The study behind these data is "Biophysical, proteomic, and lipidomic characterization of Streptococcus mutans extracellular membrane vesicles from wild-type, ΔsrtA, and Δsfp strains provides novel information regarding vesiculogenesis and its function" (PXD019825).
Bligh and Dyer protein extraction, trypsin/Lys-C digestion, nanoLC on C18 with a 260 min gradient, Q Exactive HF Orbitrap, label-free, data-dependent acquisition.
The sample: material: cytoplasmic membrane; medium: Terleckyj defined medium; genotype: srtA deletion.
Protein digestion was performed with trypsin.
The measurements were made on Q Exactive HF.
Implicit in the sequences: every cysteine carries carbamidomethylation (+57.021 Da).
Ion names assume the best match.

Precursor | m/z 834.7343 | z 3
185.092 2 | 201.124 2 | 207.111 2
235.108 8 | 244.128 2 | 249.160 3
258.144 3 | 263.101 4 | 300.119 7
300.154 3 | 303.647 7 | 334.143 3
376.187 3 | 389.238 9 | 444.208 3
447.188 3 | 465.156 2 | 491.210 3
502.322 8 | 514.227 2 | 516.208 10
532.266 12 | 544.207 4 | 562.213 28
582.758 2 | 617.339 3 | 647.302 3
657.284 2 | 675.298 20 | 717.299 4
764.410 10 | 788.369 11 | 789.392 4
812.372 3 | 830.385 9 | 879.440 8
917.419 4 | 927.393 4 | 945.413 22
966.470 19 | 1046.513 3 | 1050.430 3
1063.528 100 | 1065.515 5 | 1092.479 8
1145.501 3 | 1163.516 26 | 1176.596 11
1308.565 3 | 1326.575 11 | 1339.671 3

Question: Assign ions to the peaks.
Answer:
y9+ 1063.53
int. PSDFD 562.21
b11+ 1163.52
b9+ 945.41
int. PSDFDI 675.30
y8+ 966.47
y9++ 532.27
b12+ 1326.58
y10+ 1176.60
y6+ 764.41
b8+ 830.39
y3+ 389.24
y4+ 502.32
y7+ 879.44
b10+ 1092.48
int. AY 235.11
int. PSD 300.12
b9-H2O+ 927.39
b7+ 717.30
a9+ 917.42
int. DF 263.10
b11-H2O+ 1145.50
y11+ 1339.67
y5+ 617.34
y2-H2O+ 258.14
b4+ 444.21
int. DIDF 491.21
b12-H2O+ 1308.57
int. IDF 376.19
b15++ 812.37
y9-NH3+ 1046.51
int. PSDF 447.19
int. SDFD 465.16
int. DK 244.13
int. AY-CO 207.11
int. PS 185.09

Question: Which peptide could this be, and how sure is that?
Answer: ADKETGDIDFAYLPSDFDIIEK (confidence 0.99)